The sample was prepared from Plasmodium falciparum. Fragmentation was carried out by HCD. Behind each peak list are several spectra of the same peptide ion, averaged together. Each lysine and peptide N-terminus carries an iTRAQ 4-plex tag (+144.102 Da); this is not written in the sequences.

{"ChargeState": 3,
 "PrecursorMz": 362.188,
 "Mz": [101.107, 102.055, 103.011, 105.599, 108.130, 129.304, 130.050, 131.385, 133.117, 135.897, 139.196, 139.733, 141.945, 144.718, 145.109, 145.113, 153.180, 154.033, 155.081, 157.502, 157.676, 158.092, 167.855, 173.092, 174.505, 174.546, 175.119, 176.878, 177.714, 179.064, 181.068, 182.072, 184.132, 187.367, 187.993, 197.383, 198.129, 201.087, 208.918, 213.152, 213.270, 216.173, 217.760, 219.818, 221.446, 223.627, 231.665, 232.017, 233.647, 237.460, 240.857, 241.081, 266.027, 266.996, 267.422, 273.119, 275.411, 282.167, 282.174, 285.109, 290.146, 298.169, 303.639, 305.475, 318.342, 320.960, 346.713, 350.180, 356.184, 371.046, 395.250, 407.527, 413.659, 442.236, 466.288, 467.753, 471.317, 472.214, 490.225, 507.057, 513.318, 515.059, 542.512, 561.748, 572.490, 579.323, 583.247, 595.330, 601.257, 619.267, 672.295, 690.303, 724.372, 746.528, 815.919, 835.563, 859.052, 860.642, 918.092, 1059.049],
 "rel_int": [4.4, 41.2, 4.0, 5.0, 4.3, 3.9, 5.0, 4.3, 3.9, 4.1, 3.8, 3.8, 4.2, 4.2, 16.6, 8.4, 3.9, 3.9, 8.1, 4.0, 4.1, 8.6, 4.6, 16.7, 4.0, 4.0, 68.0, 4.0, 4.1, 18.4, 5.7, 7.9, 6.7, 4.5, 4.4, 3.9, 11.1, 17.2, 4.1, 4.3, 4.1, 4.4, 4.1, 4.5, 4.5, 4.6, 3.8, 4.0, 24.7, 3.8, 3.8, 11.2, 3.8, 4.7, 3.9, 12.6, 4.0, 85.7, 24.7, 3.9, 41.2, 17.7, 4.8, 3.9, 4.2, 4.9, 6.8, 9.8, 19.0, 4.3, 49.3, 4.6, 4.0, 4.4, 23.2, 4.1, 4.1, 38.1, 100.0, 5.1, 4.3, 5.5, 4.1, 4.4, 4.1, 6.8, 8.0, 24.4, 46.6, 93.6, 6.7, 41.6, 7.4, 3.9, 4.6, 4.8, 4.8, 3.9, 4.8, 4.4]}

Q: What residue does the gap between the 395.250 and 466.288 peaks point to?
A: Spacing 71.038 -> alanine (A), residue mass 71.037.

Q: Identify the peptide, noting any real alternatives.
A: {"HIAEEADR": "99%"}

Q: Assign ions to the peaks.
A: {"102.055": "imm. E", "145.109": "intact tag", "158.092": "y1-NH3", "173.092": "int AE-CO", "175.119": "y1", "198.129": "b2++", "201.087": "int AE", "233.647": "b3++", "273.119": "y2-NH3", "282.167": "b1", "290.146": "y2", "298.169": "b4++", "356.184": "prec-H2O+++", "395.250": "b2", "466.288": "b3", "472.214": "y4-H2O", "490.225": "y4", "595.330": "b4", "601.257": "y5-H2O", "619.267": "y5", "672.295": "y6-H2O", "690.303": "y6", "724.372": "b5"}

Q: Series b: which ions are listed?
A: b1, b2, b3, b4 and b5.

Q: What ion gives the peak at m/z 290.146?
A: The signal at m/z 290.146 corresponds to y2, namely the last 2 residues (DR), charge 1+.

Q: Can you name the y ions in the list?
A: y1, y2, y4, y5 and y6.